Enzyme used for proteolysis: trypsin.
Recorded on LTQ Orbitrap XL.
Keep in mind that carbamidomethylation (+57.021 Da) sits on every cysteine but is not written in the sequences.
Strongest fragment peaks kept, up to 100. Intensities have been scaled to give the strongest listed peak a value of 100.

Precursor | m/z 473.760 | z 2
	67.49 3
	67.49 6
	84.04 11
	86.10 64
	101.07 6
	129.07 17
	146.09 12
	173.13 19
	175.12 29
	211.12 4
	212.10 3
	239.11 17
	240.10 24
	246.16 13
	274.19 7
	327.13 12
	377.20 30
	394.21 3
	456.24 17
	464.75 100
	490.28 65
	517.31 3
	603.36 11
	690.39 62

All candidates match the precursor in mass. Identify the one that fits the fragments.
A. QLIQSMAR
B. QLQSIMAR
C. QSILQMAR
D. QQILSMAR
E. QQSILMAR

E: QQSILMAR. Count the b and y ions that match: 3 for A, 4 for B, 3 for C, 4 for D and 6 for E.

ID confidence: confident
Fragment matches:
m/z 84.04: immonium Q-17
m/z 86.10: immonium L/I
m/z 101.07: a1
m/z 175.12: y1
m/z 239.11: b2-18
m/z 240.10: b2-17
m/z 246.16: y2
m/z 327.13: b3-17
m/z 377.20: y3
m/z 464.75: parent-18^2
m/z 490.28: y4
m/z 603.36: y5
m/z 690.39: y6